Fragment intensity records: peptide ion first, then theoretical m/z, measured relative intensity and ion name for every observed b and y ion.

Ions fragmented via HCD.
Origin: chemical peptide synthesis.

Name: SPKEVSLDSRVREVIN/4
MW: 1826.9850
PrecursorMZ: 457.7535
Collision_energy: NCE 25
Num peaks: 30
133.061 41 y1
157.097 5 b3++
185.092 4 b2
221.618 3 b4++
246.145 17 y2
271.153 3 b5++
313.187 5 b3
314.669 13 b6++
371.211 1 b7++
400.219 1 b11+++
428.724 4 b8++
429.905 1 y11+++
442.230 22 b4
452.253 2 b12+++
486.783 35 y8++
495.267 5 b13+++
528.290 32 b14+++
541.298 24 b5
544.296 81 y9++
548.641 6 y14+++
565.984 100 b15+++
580.992 19 y15+++
600.838 71 y10++
628.330 23 b6
630.357 3 y5
644.354 61 y11++
693.889 3 y12++
758.410 4 y13++
791.931 3 b14++
856.441 5 b8

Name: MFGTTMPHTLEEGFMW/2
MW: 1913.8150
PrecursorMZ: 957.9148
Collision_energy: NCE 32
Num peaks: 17
205.097 100 y1
279.116 28 b2
336.138 78 y2
437.185 7 b4
540.228 4 y4
669.270 5 y5
669.273 5 b6
716.815 4 b13++
903.385 6 b8
1004.433 12 b9
1117.517 14 b10
1246.556 19 y10
1246.559 19 b11
1375.602 9 b12
1432.624 36 b13
1579.692 26 y13
1710.732 7 b15

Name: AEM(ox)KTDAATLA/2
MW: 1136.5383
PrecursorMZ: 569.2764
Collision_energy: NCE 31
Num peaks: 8
201.087 52 b2
203.139 82 y2
348.122 20 b3
417.687 25 b8++
468.211 24 b9++
763.329 48 b7
834.366 73 b8
935.414 100 b9

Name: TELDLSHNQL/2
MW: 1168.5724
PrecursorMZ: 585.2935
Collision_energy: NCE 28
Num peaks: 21
132.102 10 y1
231.098 100 b2
260.160 1 y2
344.182 5 b3
374.203 2 y3
455.717 1 b8++
459.209 6 b4
470.248 2 y8++
511.262 8 y4
519.746 4 b9++
534.770 1 y9++
572.293 1 b5
598.294 13 y5
659.325 1 b6
711.378 11 y6
796.384 1 b7
826.405 23 y7
910.427 2 b8
939.489 66 y8
1038.485 5 b9
1068.532 4 y9

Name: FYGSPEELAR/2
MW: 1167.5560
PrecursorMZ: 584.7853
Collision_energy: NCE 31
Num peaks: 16
175.119 4 y1
246.156 2 y2
311.139 18 b2
357.693 11 y6++
359.240 4 y3
368.160 9 b3
401.209 2 y7++
455.193 2 b4
488.283 6 y4
511.251 1 y9++
617.325 3 y5
681.288 1 b6
714.378 52 y6
801.410 10 y7
858.432 100 y8
1021.495 12 y9

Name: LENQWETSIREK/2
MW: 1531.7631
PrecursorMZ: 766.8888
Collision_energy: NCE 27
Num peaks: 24
147.113 5 y1
243.134 27 b2
276.155 5 y2
357.177 15 b3
432.257 24 y3
485.235 25 b4
524.775 3 y8++
545.341 9 y4
588.804 6 y9++
629.315 4 b10++
632.373 26 y5
645.826 100 y10++
671.315 17 b5
693.836 5 b11++
710.347 37 y11++
733.420 54 y6
800.357 8 b6
862.463 75 y7
901.405 3 b7
1048.542 82 y8
1176.601 17 y9
1257.622 7 b10
1290.644 23 y10
1386.665 6 b11

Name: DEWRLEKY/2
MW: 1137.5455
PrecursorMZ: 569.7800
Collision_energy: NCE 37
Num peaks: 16
182.081 49 y1
245.077 22 b2
294.132 2 b4++
310.176 31 y2
431.156 7 b3
447.745 10 y6++
479.243 1 b7++
512.267 6 y7++
552.303 3 y4
587.257 68 b4
700.341 29 b5
708.404 17 y5
829.384 100 b6
894.483 44 y6
957.479 44 b7
1023.526 2 y7

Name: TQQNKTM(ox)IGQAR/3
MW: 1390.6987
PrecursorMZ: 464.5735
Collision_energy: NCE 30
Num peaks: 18
175.119 16 y1
230.114 72 b2
246.156 6 y2
351.182 2 b6++
358.172 3 b3
374.215 13 y3
396.705 6 y7++
431.236 100 y4
460.753 24 y8++
509.753 4 b9++
517.774 45 y9++
544.320 56 y5
573.782 60 b10++
581.803 49 y10++
691.356 27 y6
701.358 3 b6
792.403 38 y7
920.498 8 y8

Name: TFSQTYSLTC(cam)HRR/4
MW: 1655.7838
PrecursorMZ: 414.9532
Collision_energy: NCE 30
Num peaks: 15
175.119 14 y1
249.123 13 b2
281.485 1 y6+++
314.658 3 y4++
331.220 1 y2
336.155 1 b3
365.182 15 y5++
421.724 15 y6++
464.214 3 b4
465.240 100 y7++
470.230 1 y11+++
546.772 24 y8++
565.262 5 b5
597.296 9 y9++
704.841 1 y11++

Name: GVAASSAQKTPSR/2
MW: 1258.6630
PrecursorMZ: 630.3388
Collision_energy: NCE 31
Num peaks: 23
157.097 26 b2
175.119 4 y1
228.134 61 b3
299.171 12 b4
359.204 40 y3
386.203 4 b5
394.225 2 y7++
437.741 11 y8++
460.251 35 y4
473.235 3 b6
481.257 34 y9++
516.775 44 y10++
543.283 10 b12++
552.294 100 y11++
588.346 24 y5
601.828 8 y12++
716.405 30 y6
787.442 28 y7
874.474 39 y8
901.474 21 b10
961.506 73 y9
1032.543 32 y10
1103.580 28 y11

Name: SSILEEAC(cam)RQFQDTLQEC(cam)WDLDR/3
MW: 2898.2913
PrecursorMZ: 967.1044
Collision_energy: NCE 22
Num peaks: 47
175.071 4 b2
175.119 11 y1
288.155 26 b3
290.146 20 y2
401.239 16 b4
403.230 14 y3
432.687 4 y6++
518.257 24 y4
530.282 9 b5
561.238 25 y8++
587.780 11 b10++
617.780 16 y9++
659.325 9 b6
661.314 16 b11++
668.304 5 y10++
704.336 30 y5
725.343 23 b12++
730.362 10 b7
782.857 24 b13++
789.846 14 y12++
833.380 59 b14++
863.380 12 y13++
864.367 49 y6
889.923 24 b15++
927.410 4 y14++
953.952 21 b16++
993.409 66 y7
1005.460 14 y15++
1018.473 26 b17++
1046.494 9 b9
1085.476 20 y16++
1098.488 8 b18++
1121.468 100 y8
1174.552 19 b10
1185.516 19 y18++
1234.552 23 y9
1249.042 7 b20++
1250.037 33 y19++
1305.584 6 b21++
1306.579 21 y20++
1321.620 19 b11
1335.600 11 y10
1363.097 5 b22++
1449.679 5 b12
1564.706 5 b13
1578.685 8 y12
1778.838 9 b15

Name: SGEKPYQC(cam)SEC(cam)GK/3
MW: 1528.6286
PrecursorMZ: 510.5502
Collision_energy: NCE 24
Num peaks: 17
145.061 30 b2
147.113 11 y1
204.134 16 y2
274.103 11 b3
364.165 21 y3
370.639 26 y6++
395.690 80 b7++
434.668 16 y7++
475.705 16 b8++
493.208 28 y4
580.240 79 y5
628.774 26 y10++
662.314 24 b6
693.295 68 y11++
721.806 46 y12++
740.270 100 y6
790.373 26 b7

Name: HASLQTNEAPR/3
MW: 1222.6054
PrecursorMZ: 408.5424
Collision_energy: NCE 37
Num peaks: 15
136.589 4 y2++
175.119 38 y1
209.103 100 b2
269.143 1 b5++
272.172 65 y2
296.135 58 b3
319.666 1 b6++
343.209 50 y3
409.219 39 b4
472.251 35 y4
537.278 12 b5
586.294 25 y5
638.326 1 b6
687.342 16 y6
752.369 1 b7